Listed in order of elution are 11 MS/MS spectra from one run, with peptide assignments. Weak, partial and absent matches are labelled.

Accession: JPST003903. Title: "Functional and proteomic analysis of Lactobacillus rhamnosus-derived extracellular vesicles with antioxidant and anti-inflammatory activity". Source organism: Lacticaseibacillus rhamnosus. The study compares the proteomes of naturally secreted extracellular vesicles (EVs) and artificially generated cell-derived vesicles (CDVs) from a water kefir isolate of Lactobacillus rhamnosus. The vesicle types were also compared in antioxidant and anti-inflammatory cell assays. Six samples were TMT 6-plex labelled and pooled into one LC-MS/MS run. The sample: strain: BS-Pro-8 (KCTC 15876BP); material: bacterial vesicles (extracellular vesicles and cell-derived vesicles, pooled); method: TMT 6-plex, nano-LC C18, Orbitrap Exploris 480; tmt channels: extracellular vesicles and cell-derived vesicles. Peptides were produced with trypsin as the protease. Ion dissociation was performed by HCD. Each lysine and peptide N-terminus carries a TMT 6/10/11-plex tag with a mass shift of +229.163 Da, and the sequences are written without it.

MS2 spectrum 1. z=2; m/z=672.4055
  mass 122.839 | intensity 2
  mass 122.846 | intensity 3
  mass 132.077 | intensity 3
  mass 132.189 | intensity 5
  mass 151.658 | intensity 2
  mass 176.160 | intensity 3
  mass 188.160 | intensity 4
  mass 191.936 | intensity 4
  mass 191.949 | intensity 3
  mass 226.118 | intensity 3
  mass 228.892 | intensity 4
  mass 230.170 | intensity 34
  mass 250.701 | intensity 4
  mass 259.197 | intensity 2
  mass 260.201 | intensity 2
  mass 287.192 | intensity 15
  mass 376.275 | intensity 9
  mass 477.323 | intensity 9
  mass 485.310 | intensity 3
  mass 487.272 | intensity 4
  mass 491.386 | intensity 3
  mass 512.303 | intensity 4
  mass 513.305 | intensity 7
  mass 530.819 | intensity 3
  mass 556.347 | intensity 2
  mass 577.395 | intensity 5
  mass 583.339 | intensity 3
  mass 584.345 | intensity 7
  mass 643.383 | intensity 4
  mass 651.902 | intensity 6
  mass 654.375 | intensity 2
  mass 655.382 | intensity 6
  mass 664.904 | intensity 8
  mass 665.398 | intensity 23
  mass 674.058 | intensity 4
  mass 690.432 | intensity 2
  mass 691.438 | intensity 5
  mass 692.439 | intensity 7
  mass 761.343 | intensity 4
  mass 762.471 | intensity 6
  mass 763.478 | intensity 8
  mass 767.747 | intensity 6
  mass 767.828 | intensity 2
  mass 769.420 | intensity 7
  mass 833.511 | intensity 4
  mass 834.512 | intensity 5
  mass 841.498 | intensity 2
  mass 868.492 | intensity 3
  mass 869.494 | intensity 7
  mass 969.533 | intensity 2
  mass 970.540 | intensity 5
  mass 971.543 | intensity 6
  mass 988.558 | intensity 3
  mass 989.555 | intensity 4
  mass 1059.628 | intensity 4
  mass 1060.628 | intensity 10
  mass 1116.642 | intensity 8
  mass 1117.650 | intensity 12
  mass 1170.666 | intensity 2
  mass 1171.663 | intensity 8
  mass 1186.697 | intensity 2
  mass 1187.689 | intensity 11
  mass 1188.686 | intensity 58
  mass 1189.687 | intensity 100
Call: GPQAANVTK
Certainty: fairly confident
Other candidates: nothing close
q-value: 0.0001
What each peak is:
| m/z | ion |
|---|---|
| 230.170 | tag ion |
| 259.197 | a1 |
| 287.192 | b1 |
| 376.275 | y1 |
| 477.323 | y2 |
| 512.303 | b3 |
| 583.339 | b4 |
| 654.375 | b5 |
| 690.432 | y4 |

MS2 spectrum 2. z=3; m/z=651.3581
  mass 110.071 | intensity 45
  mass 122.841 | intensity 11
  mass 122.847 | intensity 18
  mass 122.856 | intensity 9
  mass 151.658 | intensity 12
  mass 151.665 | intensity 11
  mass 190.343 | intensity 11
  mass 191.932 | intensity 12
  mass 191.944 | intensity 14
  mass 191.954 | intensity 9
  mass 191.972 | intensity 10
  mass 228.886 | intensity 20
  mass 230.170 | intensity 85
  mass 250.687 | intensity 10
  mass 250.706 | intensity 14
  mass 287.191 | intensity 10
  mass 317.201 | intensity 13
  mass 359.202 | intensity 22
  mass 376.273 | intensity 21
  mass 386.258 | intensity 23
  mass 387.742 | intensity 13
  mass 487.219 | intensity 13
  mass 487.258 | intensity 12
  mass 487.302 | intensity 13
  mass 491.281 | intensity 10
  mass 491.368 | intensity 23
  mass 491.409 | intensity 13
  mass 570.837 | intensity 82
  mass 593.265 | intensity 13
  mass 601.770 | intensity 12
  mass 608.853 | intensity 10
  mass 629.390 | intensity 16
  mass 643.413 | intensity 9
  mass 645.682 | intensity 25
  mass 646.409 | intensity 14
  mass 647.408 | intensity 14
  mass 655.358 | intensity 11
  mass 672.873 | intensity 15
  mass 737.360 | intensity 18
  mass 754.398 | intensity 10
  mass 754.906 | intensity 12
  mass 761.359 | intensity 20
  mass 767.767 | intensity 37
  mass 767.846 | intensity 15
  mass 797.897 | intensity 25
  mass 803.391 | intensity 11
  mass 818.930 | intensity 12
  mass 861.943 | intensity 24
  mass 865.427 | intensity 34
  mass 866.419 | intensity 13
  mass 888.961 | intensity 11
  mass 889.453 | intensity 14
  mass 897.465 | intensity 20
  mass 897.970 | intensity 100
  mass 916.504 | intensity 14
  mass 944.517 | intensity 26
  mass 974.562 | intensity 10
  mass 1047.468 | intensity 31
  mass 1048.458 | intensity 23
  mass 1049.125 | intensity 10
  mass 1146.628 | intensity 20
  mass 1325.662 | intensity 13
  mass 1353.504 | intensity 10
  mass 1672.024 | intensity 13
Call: SQYEQLAEQNRK
Certainty: confident
Other candidates: nothing close
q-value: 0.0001
What each peak is:
| m/z | ion |
|---|---|
| 230.170 | tag ion |
| 317.201 | b1 |
| 376.273 | y1 |
| 387.742 | y4²⁺ |
| 629.390 | y3-NH3 |
| 645.682 | parent-NH3³⁺ |
| 646.409 | y3 |
| 672.873 | y9²⁺ |
| 737.360 | b4 |
| 754.398 | y10²⁺ |
| 754.906 | y10²⁺+i |
| 865.427 | b5 |
| 974.562 | y6 |

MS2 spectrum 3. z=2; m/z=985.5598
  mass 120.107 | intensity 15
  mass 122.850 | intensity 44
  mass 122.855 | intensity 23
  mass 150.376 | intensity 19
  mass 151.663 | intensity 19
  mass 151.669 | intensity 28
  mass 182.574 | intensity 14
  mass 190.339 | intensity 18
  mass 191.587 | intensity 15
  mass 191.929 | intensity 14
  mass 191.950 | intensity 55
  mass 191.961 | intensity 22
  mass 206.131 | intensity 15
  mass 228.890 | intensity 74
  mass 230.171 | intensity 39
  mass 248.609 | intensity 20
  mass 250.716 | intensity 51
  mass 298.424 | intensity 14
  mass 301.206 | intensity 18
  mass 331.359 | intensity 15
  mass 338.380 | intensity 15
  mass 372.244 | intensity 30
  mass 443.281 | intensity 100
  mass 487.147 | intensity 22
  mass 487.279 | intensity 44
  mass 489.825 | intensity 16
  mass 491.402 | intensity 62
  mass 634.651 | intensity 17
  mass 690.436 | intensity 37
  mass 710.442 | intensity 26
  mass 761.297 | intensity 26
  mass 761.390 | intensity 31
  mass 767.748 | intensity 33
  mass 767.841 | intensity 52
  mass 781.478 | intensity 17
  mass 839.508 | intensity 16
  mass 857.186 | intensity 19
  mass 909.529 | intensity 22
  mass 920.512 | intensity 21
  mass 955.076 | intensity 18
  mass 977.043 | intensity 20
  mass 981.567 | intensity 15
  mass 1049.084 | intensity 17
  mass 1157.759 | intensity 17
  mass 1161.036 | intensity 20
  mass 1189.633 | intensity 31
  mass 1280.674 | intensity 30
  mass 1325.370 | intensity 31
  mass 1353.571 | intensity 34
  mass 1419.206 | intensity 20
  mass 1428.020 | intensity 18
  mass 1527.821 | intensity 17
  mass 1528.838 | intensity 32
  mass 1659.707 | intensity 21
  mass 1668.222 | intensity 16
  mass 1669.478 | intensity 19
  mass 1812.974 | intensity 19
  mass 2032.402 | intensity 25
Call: AAAPVAAGAAAGGDAAATK
Certainty: fairly confident
Other candidates: nothing close
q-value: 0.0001
What each peak is:
| m/z | ion |
|---|---|
| 230.171 | tag ion |
| 301.206 | b1 |
| 372.244 | b2 |
| 443.281 | b3 |
| 690.436 | y5 |
| 710.442 | b6 |
| 781.478 | b7 |
| 909.529 | b9 |
| 977.043 | parent-NH3²⁺ |
| 1189.633 | y12 |
| 1280.674 | b14 |
| 1527.821 | y16 |

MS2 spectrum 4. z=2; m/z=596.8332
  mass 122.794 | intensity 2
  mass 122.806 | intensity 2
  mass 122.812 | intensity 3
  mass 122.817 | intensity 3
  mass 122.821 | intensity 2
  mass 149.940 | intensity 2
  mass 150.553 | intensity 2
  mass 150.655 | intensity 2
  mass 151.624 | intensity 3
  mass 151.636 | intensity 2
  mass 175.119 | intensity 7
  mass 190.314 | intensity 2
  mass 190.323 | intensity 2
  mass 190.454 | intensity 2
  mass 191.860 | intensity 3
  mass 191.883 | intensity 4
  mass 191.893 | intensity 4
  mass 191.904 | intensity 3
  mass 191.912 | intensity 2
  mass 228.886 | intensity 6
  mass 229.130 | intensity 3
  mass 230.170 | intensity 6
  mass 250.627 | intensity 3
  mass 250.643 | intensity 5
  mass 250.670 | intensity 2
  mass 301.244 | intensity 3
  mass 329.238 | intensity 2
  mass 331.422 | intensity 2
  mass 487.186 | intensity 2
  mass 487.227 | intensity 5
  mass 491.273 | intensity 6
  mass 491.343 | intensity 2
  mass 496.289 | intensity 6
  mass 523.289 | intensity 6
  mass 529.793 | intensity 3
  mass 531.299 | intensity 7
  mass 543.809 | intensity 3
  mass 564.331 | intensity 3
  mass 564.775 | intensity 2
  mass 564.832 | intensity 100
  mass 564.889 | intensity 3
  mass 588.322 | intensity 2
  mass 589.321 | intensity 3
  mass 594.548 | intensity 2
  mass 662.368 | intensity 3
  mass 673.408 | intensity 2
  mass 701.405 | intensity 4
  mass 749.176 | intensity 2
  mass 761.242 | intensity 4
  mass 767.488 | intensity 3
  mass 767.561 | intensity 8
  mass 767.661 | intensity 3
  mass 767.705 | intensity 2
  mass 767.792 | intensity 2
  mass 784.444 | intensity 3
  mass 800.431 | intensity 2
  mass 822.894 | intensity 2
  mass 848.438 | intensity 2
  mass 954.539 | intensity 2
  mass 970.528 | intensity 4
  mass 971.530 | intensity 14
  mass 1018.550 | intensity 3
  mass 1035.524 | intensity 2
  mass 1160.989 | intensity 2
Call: VSDGLM(ox)VAR
Certainty: fairly confident
Other candidates: nothing close
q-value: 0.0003
What each peak is:
| m/z | ion |
|---|---|
| 175.119 | y1 |
| 229.130 | y2-NH3 |
| 230.170 | tag ion |
| 301.244 | a1 |
| 329.238 | b1 |
| 531.299 | b3 |
| 564.832 | parent-CH4SO²⁺ |
| 588.322 | b4 |
| 662.368 | y6 |
| 673.408 | a5 |
| 701.405 | b5 |
| 784.444 | b6-CH4SO |
| 800.431 | y8-CH4SO |
| 848.438 | b6 |
| 1018.550 | b8 |

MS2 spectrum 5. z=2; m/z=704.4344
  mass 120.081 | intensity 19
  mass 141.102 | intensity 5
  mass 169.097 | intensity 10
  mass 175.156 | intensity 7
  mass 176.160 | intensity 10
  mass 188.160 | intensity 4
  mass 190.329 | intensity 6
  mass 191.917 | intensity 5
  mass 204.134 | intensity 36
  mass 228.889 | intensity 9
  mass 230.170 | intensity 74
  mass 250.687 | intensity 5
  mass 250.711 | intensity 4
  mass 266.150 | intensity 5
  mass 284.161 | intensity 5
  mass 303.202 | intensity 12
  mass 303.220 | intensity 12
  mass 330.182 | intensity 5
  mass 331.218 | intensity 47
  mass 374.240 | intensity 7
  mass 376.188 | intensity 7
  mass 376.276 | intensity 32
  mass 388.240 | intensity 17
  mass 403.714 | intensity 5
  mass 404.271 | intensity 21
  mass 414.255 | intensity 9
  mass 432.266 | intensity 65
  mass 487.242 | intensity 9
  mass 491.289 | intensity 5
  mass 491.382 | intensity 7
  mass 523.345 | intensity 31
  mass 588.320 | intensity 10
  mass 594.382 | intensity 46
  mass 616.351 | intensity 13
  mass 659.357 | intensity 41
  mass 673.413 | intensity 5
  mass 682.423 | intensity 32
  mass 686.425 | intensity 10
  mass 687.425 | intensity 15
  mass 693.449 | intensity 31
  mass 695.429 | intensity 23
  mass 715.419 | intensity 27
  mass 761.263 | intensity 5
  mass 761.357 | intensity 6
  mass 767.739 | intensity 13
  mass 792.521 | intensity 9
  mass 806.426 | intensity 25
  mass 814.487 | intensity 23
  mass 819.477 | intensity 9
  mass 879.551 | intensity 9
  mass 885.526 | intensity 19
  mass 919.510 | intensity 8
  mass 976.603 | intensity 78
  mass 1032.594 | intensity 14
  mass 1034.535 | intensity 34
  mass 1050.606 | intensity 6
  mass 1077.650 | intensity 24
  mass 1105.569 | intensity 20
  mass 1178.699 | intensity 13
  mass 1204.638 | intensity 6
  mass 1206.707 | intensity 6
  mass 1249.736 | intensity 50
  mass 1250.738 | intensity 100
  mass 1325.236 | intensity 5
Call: TTPSVVAFK
Certainty: confident
Other candidates: nothing close
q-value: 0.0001
What each peak is:
| m/z | ion |
|---|---|
| 120.081 | imm(F) |
| 230.170 | tag ion |
| 266.150 | internal-PSV-H2O |
| 284.161 | internal-PSV |
| 303.220 | a1 |
| 331.218 | b1 |
| 376.276 | y1 |
| 404.271 | a2 |
| 414.255 | b2-H2O |
| 432.266 | b2 |
| 523.345 | y2 |
| 594.382 | y3 |
| 616.351 | b4 |
| 687.425 | a5 |
| 693.449 | y4 |
| 695.429 | parent-H2O²⁺ |
| 715.419 | b5 |
| 792.521 | y5 |
| 814.487 | b6 |
| 879.551 | y6 |
| 885.526 | b7 |
| 976.603 | y7 |
| 1032.594 | b8 |
| 1077.650 | y8 |

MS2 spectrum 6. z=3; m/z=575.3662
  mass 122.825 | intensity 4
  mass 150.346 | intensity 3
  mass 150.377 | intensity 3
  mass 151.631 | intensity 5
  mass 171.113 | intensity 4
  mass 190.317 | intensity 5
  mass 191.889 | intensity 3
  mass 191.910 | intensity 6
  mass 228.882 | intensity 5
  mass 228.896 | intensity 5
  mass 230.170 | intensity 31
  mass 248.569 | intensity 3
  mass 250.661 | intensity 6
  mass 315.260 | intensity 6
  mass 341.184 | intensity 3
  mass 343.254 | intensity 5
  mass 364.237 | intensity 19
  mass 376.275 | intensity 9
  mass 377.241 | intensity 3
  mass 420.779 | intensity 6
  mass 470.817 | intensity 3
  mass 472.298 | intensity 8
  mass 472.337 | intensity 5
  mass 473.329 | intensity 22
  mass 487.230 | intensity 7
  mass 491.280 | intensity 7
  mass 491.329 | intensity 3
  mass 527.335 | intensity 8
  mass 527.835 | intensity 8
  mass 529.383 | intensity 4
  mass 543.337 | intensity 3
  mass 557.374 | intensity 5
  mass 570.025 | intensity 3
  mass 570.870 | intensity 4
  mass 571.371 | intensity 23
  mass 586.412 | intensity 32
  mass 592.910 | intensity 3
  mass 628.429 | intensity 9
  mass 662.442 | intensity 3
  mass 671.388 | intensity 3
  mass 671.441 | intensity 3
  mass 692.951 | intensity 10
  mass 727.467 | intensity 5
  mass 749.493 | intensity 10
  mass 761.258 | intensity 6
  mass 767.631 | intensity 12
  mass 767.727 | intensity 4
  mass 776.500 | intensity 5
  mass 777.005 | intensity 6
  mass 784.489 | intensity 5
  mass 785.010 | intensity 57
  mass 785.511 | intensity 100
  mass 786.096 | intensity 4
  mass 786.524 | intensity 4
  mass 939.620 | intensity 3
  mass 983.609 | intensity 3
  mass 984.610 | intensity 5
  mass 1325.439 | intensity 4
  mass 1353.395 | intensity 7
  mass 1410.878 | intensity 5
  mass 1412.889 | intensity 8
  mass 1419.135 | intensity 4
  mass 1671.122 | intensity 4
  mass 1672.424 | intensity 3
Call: RLIDIVNPTPK
Certainty: fairly confident
Other candidates: nothing close
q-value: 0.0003
What each peak is:
| m/z | ion |
|---|---|
| 230.170 | tag ion |
| 364.237 | b4²⁺ |
| 376.275 | y1 |
| 420.779 | b5²⁺ |
| 473.329 | y2 |
| 527.335 | b7²⁺ |
| 527.835 | b7²⁺+i |
| 727.467 | b4 |
| 939.620 | b6 |

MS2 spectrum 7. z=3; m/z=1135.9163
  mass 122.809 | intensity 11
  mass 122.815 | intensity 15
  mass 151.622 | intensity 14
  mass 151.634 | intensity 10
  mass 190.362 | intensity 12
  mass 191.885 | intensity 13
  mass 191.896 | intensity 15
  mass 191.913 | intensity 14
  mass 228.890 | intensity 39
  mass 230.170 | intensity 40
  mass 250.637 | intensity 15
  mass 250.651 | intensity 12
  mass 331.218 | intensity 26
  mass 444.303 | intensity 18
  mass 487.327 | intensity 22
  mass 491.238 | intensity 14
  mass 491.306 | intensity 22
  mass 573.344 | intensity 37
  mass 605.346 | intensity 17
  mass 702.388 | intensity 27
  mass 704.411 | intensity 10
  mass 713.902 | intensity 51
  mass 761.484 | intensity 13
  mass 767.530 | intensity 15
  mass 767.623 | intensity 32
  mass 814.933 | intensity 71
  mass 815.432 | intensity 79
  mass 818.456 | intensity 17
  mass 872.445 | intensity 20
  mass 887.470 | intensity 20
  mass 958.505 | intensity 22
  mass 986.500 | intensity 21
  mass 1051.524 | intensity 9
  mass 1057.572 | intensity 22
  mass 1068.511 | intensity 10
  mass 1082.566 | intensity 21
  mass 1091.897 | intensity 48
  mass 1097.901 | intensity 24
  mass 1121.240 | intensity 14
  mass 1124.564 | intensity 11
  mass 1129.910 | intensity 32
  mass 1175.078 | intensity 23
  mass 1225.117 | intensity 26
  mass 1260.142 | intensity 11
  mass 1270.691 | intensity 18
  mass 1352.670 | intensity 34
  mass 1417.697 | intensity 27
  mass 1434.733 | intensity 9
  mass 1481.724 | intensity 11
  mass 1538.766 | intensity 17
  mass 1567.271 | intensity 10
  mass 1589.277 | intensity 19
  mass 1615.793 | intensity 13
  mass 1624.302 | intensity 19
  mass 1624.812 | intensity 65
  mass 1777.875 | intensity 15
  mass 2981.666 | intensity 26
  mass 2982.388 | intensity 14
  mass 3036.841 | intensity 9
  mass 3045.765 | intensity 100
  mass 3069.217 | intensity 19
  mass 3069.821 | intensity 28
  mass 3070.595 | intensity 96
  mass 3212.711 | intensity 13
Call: TLEEGQAVTFEVEDSDRGPQAVNVNKD
Certainty: confident
Other candidates: nothing close
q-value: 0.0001
What each peak is:
| m/z | ion |
|---|---|
| 230.170 | tag ion |
| 331.218 | b1 |
| 444.303 | b2 |
| 491.306 | y2 |
| 573.344 | b3 |
| 605.346 | y3 |
| 702.388 | b4 |
| 704.411 | y4 |
| 713.902 | y11²⁺ |
| 814.933 | y13²⁺ |
| 815.432 | y13²⁺+i |
| 818.456 | y5 |
| 872.445 | y14²⁺ |
| 887.470 | b6 |
| 958.505 | b7 |
| 986.500 | y16²⁺ |
| 1057.572 | b8 |
| 1068.511 | b17²⁺ |
| 1124.564 | y18²⁺ |
| 1129.910 | parent-H2O³⁺ |
| 1175.078 | y19²⁺ |
| 1260.142 | y21²⁺ |
| 1270.691 | y10 |
| 1352.670 | y23²⁺ |
| 1417.697 | b11-NH3 |
| 1434.733 | b11 |
| 1481.724 | y25²⁺ |
| 1777.875 | b14 |

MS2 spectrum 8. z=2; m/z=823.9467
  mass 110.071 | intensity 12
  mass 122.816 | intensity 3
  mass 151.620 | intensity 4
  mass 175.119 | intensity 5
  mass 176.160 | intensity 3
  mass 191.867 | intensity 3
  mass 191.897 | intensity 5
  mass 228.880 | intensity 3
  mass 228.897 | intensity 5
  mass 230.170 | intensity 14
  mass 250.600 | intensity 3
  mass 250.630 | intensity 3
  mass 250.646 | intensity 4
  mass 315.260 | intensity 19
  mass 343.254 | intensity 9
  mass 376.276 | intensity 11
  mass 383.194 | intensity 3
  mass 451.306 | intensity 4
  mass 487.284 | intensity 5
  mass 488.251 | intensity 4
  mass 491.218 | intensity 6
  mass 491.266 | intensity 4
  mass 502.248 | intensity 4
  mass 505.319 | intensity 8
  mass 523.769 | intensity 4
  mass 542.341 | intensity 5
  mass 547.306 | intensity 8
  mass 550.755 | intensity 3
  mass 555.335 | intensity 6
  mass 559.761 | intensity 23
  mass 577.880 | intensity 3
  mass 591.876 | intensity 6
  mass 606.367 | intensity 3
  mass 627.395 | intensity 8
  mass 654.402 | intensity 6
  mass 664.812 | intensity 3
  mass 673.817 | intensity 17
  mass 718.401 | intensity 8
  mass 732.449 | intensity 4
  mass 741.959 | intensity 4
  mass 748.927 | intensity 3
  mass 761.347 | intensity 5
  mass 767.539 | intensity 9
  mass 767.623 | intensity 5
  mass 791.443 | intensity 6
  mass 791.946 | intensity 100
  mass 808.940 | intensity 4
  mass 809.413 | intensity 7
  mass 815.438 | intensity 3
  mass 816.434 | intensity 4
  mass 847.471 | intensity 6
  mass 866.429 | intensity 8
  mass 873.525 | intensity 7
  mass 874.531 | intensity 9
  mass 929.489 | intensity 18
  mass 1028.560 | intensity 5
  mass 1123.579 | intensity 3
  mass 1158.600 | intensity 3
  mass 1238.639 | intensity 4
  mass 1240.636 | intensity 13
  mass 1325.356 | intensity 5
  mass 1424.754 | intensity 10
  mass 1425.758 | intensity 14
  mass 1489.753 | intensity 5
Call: IM(ox)EVPVGEAMIGR
Certainty: fairly confident
Other candidates: nothing close
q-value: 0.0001
What each peak is:
| m/z | ion |
|---|---|
| 175.119 | y1 |
| 230.170 | tag ion |
| 315.260 | a1 |
| 343.254 | b1 |
| 547.306 | y5 |
| 555.335 | b3-CH4SO |
| 654.402 | b4-CH4SO |
| 718.401 | b4 |
| 791.946 | parent-CH4SO²⁺ |
| 929.489 | y9 |
| 1028.560 | y10 |
| 1240.636 | y12-CH4SO |

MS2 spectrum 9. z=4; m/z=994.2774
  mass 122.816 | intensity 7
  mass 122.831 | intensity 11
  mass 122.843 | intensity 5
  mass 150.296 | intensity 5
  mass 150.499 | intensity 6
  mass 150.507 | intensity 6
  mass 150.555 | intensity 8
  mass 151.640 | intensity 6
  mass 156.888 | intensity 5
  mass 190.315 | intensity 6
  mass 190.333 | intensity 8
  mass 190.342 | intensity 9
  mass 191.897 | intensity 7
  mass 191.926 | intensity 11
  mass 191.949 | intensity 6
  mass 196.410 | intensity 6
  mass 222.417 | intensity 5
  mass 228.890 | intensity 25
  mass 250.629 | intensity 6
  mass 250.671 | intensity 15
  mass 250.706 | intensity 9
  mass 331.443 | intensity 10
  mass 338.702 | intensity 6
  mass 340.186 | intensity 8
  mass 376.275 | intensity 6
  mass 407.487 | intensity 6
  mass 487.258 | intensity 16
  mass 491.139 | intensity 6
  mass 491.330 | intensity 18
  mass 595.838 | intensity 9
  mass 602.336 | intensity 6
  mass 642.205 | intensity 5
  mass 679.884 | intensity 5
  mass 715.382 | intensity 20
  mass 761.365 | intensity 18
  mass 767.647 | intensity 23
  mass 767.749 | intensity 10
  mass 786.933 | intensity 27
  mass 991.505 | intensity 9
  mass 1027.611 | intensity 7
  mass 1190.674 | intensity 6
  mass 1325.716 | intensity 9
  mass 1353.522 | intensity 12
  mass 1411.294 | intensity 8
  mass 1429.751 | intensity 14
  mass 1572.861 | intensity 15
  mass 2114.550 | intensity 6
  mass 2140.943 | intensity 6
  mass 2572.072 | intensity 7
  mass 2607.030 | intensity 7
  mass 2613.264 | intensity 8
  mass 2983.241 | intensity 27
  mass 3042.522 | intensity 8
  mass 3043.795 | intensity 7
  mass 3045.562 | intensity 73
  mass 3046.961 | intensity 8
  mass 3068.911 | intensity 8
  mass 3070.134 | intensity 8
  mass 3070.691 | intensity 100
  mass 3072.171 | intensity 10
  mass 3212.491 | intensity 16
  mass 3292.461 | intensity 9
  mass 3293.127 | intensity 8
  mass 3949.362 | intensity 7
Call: RLTEQGIYPAVDPLESSSSALTPEIVGEEHYK
Certainty: fairly confident
Other candidates: nothing close
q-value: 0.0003
What each peak is:
| m/z | ion |
|---|---|
| 338.702 | y3²⁺ |
| 340.186 | internal-PLE |
| 376.275 | y1 |
| 595.838 | b8²⁺ |
| 602.336 | y8²⁺ |
| 679.884 | b10²⁺ |
| 715.382 | y10²⁺ |
| 786.933 | b12²⁺ |
| 991.505 | y6 |
| 1027.611 | b7 |
| 1190.674 | b8 |
| 1429.751 | y10 |
| 1572.861 | b12 |
| 3042.522 | y26-H2O |

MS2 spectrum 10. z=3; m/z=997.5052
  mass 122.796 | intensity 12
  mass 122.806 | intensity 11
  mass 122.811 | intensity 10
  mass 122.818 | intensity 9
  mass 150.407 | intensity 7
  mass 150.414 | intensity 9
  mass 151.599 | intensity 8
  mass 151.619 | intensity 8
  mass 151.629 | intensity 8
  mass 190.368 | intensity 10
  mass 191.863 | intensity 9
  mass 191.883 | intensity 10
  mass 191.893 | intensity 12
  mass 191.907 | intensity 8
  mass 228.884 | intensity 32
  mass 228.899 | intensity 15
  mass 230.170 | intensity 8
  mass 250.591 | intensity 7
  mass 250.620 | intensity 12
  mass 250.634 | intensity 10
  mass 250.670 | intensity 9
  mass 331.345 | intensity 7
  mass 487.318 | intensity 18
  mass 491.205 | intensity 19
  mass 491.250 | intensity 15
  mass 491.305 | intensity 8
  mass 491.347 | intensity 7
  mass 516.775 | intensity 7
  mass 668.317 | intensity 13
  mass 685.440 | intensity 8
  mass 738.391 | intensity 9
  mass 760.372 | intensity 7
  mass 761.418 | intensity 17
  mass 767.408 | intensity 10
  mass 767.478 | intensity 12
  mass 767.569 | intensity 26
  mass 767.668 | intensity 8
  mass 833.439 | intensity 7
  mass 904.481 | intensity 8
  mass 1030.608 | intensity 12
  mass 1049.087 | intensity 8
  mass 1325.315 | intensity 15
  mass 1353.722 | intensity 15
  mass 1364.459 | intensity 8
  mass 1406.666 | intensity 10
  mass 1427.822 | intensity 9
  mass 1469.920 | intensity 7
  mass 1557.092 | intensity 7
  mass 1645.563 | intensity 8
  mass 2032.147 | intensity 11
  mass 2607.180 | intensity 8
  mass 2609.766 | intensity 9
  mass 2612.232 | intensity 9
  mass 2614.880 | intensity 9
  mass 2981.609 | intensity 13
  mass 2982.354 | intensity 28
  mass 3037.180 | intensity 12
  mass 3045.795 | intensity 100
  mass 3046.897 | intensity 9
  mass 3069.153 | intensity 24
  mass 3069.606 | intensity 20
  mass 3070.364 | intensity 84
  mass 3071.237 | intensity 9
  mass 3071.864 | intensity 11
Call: NM(ox)ITGAAQMDGAILVVAATDGPM(ox)PQTR
Certainty: tentative
Other candidates: nothing close
What each peak is:
| m/z | ion |
|---|---|
| 230.170 | tag ion |
| 491.250 | b2 |
| 738.391 | y7-CH4SO |
| 833.439 | b6 |
| 904.481 | b7 |
| 1406.666 | b12 |

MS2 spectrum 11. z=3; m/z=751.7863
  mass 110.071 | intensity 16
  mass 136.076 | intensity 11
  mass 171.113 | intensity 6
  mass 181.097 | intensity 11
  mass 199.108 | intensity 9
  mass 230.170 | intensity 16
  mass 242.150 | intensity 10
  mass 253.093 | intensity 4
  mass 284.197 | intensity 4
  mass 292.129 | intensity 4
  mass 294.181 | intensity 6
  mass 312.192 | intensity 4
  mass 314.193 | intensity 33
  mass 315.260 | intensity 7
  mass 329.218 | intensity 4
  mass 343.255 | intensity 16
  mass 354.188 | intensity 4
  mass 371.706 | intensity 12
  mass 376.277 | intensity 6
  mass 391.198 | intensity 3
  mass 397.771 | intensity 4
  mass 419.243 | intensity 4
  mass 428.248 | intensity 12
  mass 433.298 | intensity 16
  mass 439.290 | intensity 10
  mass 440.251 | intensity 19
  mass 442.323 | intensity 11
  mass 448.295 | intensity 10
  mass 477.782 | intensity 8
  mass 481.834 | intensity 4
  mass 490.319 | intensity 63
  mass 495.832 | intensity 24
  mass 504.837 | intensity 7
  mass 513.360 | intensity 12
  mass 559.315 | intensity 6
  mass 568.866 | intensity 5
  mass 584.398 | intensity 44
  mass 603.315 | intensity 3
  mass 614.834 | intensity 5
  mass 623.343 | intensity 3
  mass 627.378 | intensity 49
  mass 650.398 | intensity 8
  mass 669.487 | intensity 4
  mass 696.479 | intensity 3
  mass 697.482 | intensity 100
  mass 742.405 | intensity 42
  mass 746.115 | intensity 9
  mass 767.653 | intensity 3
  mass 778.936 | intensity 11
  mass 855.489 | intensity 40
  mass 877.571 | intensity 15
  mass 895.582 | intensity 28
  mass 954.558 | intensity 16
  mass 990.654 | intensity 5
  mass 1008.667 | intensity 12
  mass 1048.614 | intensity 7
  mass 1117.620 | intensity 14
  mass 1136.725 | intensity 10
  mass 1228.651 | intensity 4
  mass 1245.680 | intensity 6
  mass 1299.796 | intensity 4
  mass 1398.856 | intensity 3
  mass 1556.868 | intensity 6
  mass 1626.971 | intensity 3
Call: IVAALPTIQYVIDHGGK
Certainty: confident
Other candidates: nothing close
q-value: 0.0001
What each peak is:
| m/z | ion |
|---|---|
| 110.071 | imm(H) |
| 136.076 | imm(Y) |
| 171.113 | internal-VA |
| 181.097 | internal-PT-H2O |
| 199.108 | internal-PT |
| 230.170 | tag ion |
| 242.150 | internal-IQ |
| 253.093 | internal-DH |
| 292.129 | internal-QY |
| 294.181 | internal-LPT-H2O |
| 312.192 | internal-LPT |
| 314.193 | y4²⁺ |
| 315.260 | a1 |
| 343.255 | b1 |
| 371.706 | y5²⁺ |
| 376.277 | y1 |
| 391.198 | internal-QYV |
| 419.243 | y6-H2O²⁺ |
| 428.248 | y6²⁺ |
| 433.298 | y2 |
| 440.251 | internal-PTIQ |
| 442.323 | b2 |
| 477.782 | y7²⁺ |
| 490.319 | y3 |
| 513.360 | b3 |
| 559.315 | y8²⁺ |
| 584.398 | b4 |
| 603.315 | internal-PTIQY |
| 614.834 | y9-NH3²⁺ |
| 623.343 | y9²⁺ |
| 627.378 | y4 |
| 669.487 | a5 |
| 697.482 | b5 |
| 742.405 | y5 |
| 746.115 | parent-NH3³⁺ |
| 778.936 | y12²⁺ |
| 855.489 | y6 |
| 877.571 | b7-H2O |
| 895.582 | b7 |
| 954.558 | y7 |
| 990.654 | b8-H2O |
| 1008.667 | b8 |
| 1117.620 | y8 |
| 1136.725 | b9 |
| 1228.651 | y9-NH3 |
| 1245.680 | y9 |
| 1299.796 | b10 |
| 1398.856 | b11 |
| 1556.868 | y12 |
| 1626.971 | b13 |